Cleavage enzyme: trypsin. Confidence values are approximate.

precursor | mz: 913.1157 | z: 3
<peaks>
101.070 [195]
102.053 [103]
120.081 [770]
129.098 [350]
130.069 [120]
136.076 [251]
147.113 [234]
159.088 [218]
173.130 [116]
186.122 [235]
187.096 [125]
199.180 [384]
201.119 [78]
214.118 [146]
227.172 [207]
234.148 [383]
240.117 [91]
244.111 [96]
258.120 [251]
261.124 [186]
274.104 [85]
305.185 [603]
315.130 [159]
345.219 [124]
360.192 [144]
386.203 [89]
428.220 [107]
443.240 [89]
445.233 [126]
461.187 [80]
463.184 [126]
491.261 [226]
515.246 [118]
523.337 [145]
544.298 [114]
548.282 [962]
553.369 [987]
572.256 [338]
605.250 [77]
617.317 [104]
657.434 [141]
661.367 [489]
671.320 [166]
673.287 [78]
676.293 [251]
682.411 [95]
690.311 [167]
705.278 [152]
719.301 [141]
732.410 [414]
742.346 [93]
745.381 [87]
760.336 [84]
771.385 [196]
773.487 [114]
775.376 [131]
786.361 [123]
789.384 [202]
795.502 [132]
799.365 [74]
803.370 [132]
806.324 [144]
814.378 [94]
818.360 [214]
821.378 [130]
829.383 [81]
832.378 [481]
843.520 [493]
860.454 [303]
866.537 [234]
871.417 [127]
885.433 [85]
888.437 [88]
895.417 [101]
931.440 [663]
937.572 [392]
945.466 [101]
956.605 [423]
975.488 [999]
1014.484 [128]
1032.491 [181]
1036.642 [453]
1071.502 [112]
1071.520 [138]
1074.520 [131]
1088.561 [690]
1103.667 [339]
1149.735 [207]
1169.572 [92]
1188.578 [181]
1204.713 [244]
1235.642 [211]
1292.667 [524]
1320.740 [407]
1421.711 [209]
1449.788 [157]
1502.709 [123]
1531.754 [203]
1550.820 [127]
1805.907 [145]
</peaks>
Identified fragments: 975.49 -> y9; 548.28 -> y5; 120.08 -> F immonium; 1088.56 -> y10; 931.44 -> b8; 305.19 -> y3; 1292.67 -> y12; 661.37 -> y6; 832.38 -> b7; 732.41 -> y7; 199.18 -> a2; 234.15 -> y2; 572.26 -> b5; 860.45 -> y8; 136.08 -> Y immonium; 147.11 -> y1; 491.26 -> y4; 1235.64 -> y11; 1421.71 -> y13; 227.17 -> b2; 1531.75 -> y14-H2O; 101.07 -> Q immonium; 261.12 -> int PY; 1032.49 -> b9; 1188.58 -> b11; 315.13 -> int QEG; 360.19 -> int PYV; 775.38 -> y14 2+; 1014.48 -> b9-H2O; 1502.71 -> b14; 1071.50 -> b10-H2O; 386.20 -> int TGVQ
Top candidate: LLDDDPYVTGVQEGFLDQAIGWASK (99%)
Precursor error: -1.1 ppm | Bond coverage: 19 of 24 | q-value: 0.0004 | Termini: one end was not made by the enzyme | Residues the ladder does not order: P6-Y7, G10-V11